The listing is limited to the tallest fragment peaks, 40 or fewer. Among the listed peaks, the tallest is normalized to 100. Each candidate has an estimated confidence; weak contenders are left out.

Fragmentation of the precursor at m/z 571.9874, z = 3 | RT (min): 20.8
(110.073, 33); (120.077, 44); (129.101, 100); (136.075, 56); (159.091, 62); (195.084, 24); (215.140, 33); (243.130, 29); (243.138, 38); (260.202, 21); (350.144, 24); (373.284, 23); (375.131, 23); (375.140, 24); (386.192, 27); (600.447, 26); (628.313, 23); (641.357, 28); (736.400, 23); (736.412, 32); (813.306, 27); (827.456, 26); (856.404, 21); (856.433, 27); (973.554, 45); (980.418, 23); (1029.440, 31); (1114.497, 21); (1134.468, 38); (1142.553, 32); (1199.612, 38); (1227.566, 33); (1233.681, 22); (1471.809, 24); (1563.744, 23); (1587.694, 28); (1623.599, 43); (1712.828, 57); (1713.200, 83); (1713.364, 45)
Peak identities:
260.202  y2
373.284  y3
600.447  y5
973.554  y8
1471.809  y12
736.412  y12²⁺
243.130  b2
628.313  b5
856.433  b7
1114.497  b9
129.101  y1-H2O
215.140  a2
110.073  immonium H
Matches:
1. LETHFLDEEVKLIK | 0.99
Mods: none
Monoisotopic mass: 1712.9349 Da
Intensity explained: 32%
Species: Homo sapiens
Neutral mass: 1712.940 Da

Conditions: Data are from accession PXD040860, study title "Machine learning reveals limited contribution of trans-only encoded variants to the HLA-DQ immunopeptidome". The sample under study is from Homo sapiens. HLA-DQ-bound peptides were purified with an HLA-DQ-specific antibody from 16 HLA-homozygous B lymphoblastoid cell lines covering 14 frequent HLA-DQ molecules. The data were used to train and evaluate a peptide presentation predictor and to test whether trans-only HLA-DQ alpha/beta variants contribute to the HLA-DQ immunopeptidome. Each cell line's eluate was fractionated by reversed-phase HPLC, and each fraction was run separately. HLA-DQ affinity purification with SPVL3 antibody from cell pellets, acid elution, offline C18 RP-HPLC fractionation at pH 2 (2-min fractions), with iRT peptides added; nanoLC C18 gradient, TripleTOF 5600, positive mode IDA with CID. No protease was used to prepare these peptides. The data come from TripleTOF 5600.